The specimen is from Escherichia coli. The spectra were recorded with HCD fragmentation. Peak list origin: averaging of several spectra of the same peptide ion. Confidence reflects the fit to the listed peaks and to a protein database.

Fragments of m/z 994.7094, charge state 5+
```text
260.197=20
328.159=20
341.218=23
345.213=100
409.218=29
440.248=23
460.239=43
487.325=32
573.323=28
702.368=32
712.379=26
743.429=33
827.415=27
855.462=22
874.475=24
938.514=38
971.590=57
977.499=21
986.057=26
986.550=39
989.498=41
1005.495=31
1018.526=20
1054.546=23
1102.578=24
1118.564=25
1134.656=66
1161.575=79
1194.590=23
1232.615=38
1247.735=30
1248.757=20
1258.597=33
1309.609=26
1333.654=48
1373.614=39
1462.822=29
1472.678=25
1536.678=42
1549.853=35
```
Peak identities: y(2) at 260.197 | y(4) at 487.325 | y(9) at 971.590 | y(10) at 1134.656 | y(11) at 1247.735 | y(13) at 1462.822 | y(14) at 1549.853 | y(17)(2+) at 938.514 | b(36)(3+) at 1333.654 | y(18)-18(2+) at 986.057 | y(18)-17(2+) at 986.550 | int NLL at 341.218 | int LPTQ at 440.248 | y(11) isotope at 1248.757
Ranking: {"C[+39.9949]EYTVPGEIFTTEN[+0.9840]GVKVIGYTDLPGRLPTQSSQLYGTNLVNLLK": "60%", "anything else": "40%"}